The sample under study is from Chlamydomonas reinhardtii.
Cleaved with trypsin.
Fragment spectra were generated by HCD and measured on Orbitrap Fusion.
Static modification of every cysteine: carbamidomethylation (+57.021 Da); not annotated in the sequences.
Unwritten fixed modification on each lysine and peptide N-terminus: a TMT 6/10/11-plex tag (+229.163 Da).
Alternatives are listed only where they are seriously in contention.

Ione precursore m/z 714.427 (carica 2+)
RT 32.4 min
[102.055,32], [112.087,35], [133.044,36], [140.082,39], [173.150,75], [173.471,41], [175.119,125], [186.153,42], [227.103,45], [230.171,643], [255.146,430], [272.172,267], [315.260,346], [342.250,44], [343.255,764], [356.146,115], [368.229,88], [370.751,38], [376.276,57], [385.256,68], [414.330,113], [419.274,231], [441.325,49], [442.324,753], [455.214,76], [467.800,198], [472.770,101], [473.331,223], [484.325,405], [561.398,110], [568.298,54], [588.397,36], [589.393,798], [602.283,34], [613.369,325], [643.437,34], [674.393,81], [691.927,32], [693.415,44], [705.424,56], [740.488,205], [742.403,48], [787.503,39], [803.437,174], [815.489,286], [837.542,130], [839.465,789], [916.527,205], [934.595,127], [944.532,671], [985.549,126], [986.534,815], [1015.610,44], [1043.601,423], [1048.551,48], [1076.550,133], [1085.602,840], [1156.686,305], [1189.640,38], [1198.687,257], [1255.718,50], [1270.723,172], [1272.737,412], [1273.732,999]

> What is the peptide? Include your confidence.
LVFPEEVLPR
Conf.: secure, 99%
Next best: n/a

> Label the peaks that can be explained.
1085.602 (y9) | 986.534 (y8) | 589.393 (b3) | 839.465 (y7) | 343.255 (b1) | 442.324 (b2) | 944.532 (b6) | 230.171 (intact tag) | 255.146 (y2-NH3) | 1043.601 (b7) | 484.325 (y4) | 315.260 (a1) | 613.369 (y5) | 1156.686 (b8) | 815.489 (b5) | 272.172 (y2) | 175.119 (y1) | 356.146 (PEE internal) | 414.330 (a2) | 561.398 (a3) | 368.229 (y3-NH3) | 455.214 (PEEV internal) | 385.256 (y3) | 705.424 (parent-H2O(2+)) | 568.298 (PEEVL internal) | 227.103 (PE internal) | 1015.610 (a7) | 112.087 (immonium R-NH3) | 102.055 (immonium E)

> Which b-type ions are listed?
b1, b2, b3, b5, b6, b7 and b8.